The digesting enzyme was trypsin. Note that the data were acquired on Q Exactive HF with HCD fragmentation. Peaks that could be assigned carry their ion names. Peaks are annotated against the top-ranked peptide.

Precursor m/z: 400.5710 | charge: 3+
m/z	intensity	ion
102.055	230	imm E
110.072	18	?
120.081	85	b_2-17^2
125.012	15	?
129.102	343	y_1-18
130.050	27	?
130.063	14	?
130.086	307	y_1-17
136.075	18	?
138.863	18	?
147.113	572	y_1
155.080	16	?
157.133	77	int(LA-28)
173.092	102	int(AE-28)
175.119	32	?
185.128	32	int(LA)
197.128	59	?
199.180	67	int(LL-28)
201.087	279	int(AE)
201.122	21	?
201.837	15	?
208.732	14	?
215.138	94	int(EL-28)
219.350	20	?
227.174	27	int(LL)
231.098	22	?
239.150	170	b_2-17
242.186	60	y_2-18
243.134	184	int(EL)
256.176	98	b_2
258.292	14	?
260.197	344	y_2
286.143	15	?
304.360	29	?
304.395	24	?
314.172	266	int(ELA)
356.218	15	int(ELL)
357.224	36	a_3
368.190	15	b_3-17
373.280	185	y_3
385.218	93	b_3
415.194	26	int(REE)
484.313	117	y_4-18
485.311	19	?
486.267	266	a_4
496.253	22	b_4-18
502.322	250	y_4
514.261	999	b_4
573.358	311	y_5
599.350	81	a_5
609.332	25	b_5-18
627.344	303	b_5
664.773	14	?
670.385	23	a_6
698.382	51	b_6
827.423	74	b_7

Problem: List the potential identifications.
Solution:
- VREELAELLK	secure